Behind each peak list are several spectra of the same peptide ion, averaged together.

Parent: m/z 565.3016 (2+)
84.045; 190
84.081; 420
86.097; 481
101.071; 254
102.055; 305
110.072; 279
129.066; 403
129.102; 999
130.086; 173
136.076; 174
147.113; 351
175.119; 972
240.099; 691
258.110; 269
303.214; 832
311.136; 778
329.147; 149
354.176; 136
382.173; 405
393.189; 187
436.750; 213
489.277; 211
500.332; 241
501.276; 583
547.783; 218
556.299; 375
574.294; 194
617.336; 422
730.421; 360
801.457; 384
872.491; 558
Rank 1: EQAALQADKR (confidence 0.99)
Mods: none
Calculated mass: 1128.5887 Da
Protein: Metalloprotease PmbA (pmbA, P0AFK0)
Protein positions: 145-154
Species: Escherichia coli
Annotation:
84.045; 190 "Imm-E-H2O"
84.081; 420 "Imm-K-NH3"
86.097; 481 "Imm-L/I"
101.071; 254 "Imm-Q"
102.055; 305 "a1"
110.072; 279 "?"
129.066; 403 "?"
129.102; 999 "?"
130.086; 173 "?"
136.076; 174 "?"
147.113; 351 "?"
175.119; 972 "y1"
240.099; 691 "b2-H2O"
258.110; 269 "b2"
303.214; 832 "y2"
311.136; 778 "b3-H2O"
329.147; 149 "b3"
354.176; 136 "?"
382.173; 405 "b4-H2O"
393.189; 187 "?"
436.750; 213 "y8²⁺"
489.277; 211 "y4"
500.332; 241 "?"
501.276; 583 "?"
547.783; 218 "?"
556.299; 375 "precursor-H2O²⁺"
574.294; 194 "?"
617.336; 422 "y5"
730.421; 360 "y6"
801.457; 384 "y7"
872.491; 558 "y8"

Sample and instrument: The sample comes from Escherichia coli. The technique used to fragment the peptides was HCD.